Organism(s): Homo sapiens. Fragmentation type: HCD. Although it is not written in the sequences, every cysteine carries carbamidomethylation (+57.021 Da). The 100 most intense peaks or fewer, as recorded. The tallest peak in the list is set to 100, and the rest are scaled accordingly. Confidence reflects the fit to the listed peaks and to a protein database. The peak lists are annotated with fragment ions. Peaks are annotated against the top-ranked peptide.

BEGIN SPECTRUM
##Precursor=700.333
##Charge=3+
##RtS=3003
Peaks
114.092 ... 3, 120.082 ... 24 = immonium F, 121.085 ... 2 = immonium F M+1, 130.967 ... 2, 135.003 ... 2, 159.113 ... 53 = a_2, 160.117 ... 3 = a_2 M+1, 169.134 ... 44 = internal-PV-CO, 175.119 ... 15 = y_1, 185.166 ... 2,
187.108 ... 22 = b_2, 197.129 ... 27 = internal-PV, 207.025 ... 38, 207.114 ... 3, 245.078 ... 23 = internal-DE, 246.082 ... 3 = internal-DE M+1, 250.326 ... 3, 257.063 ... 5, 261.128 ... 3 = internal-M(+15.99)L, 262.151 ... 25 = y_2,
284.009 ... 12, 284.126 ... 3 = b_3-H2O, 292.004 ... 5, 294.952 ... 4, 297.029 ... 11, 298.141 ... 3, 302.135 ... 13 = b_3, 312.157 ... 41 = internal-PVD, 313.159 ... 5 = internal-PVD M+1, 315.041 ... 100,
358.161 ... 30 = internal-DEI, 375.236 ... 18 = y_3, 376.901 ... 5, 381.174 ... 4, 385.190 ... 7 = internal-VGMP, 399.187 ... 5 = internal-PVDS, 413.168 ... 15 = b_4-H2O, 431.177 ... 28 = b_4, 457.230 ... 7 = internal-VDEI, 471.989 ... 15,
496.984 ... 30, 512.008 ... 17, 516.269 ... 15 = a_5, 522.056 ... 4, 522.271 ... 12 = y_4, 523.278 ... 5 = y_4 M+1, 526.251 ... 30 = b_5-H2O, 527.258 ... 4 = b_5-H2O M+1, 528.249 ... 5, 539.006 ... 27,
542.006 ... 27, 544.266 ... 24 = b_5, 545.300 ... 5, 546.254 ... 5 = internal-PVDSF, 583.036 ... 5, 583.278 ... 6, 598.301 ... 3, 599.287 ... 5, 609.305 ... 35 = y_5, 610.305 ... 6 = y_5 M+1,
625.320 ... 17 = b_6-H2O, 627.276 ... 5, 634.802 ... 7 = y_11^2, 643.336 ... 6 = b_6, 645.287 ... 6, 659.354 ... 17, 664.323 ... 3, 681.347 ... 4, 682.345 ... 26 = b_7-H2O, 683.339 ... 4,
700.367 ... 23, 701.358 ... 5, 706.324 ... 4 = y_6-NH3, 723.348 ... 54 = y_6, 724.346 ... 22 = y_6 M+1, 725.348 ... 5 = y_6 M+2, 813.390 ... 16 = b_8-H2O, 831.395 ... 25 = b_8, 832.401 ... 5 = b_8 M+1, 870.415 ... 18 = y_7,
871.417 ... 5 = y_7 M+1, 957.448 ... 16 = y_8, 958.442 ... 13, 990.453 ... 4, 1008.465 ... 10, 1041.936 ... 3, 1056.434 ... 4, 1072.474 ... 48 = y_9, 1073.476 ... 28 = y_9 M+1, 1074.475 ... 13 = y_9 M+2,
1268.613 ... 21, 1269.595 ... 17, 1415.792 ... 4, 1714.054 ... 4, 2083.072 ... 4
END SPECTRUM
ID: SVDEIVGMPVDSFNSM(+15.99)LSR - near certain, 99%
Chemical formula: C88H143N23O32S2
Monoisotopic mass: 2097.9711 Da
Protein: Nuclear factor erythroid 2-related factor 3 (NFE2L3, Q9Y4A8)
Location: 550-568
Observed mass: 2097.977 Da
Stretches of unproven order: S1-V2, G7-M8, P9-V10